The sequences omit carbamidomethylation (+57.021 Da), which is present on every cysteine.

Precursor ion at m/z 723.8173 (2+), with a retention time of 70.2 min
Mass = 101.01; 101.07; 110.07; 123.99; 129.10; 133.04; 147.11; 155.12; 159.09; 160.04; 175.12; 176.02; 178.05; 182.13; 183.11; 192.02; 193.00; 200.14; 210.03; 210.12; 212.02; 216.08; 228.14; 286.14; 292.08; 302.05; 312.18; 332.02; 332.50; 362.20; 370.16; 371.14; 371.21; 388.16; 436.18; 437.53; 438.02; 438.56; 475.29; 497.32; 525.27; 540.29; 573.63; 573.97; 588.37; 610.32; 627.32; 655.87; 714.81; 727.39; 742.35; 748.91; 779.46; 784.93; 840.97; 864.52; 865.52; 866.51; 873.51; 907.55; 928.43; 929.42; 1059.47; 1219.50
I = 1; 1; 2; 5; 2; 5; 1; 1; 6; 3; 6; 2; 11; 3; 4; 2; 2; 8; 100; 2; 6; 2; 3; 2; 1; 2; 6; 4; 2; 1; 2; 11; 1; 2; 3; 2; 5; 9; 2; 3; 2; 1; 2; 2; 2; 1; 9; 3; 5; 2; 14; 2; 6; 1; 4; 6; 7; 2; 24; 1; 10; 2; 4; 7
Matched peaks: 175.12 (y1 +R), 312.18 (y2 +H), 540.29 (y4 +VE), 627.32 (y5 +S), 742.35 (y6 +N(+0.98)), 928.43 (y7 +W), 1059.47 (y8 +M), 1219.50 (y9 +C), 228.14 (b2 +QV), 388.16 (b3 +C), 210.12 (b2-H2O), 370.16 (b3-H2O), 371.14 (b3-NH3), 101.07 (a1), 200.14 (a2), 714.81 (p-H2O²⁺), 110.07 (H immonium), 133.04 (C(cam) immonium), 159.09 (W immonium)
Matches:
* QVCMWN(+0.98)SVEHR [99%]
Molecular formula: C60H91N19O19S2; Theoretical neutral mass: 1445.6180 Da; Error: +1.4 ppm; Share of listed intensity explained: 29%; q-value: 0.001; Protein's organism: Mus musculus; Precursor neutral mass: 1445.620 Da

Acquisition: The sample is from Mus musculus. Sample conditions: material: embryonic stem cells; genotype: Usp7 knockout; treatment: anti-USP7 immunoprecipitation; extract: USP7 immunoprecipitate. Digestion of the proteins employed trypsin. Recorded on Q Exactive Plus.